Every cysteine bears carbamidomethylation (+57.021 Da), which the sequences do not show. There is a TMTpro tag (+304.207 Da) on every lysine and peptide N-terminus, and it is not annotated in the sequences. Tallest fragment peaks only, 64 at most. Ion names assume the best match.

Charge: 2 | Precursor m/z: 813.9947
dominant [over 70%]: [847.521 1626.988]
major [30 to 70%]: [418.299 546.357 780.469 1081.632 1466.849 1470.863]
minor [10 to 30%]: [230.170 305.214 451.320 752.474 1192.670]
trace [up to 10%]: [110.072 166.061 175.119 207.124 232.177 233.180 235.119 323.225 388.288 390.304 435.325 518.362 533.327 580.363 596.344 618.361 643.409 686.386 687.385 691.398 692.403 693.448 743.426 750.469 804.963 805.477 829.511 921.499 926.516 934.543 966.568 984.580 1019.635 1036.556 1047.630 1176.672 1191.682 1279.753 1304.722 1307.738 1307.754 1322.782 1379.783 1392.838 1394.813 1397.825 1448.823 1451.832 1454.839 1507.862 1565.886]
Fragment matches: {"y1": 451.320, "y2": 580.363, "y3": 693.448, "y4": 750.469, "y5": 847.521, "y6": 984.580, "y7": 1081.632, "b1": 418.299, "b2": 546.357, "b3": 643.409, "b4": 780.469, "b6": 934.543, "b7": 1047.630, "b8": 1176.672, "y5-H2O": 829.511, "y6-H2O": 966.568, "y8-H2O": 1191.682, "y8-NH3": 1192.670, "y8-H2O 2+": 596.344, "a1": 390.304, "a2": 518.362, "a4": 752.474, "a7": 1019.635, "precursor-NH3 2+": 805.477, "precursor": 1626.988, "internal PH-CO": 207.124, "internal PH": 235.119, "Imm-H": 110.072, "intact tag": 305.214}
Proposed peptides:
  LQPHPGLEK	99%
Theoretical neutral mass: 1625.9750 Da
Share of listed intensity explained: 67%
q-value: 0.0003
Observed mass: 1625.975 Da
Residues the ladder does not order: none

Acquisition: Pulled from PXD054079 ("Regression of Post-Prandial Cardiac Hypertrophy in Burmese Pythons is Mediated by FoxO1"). The sample derives from Python bivittatus. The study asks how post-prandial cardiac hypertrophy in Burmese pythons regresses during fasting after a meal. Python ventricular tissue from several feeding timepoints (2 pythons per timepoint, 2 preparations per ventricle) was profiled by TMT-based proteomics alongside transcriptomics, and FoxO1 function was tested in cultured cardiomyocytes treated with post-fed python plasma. Sample details: material: heart ventricle tissue; mixed: pooled feeding timepoints (TMT multiplex). Peptides were generated by digestion with trypsin. Tandem mass spectra were obtained on Q Exactive HF-X. The peak lists were processed by MaxQuant, which moves fragments of known charge to their 1+ m/z.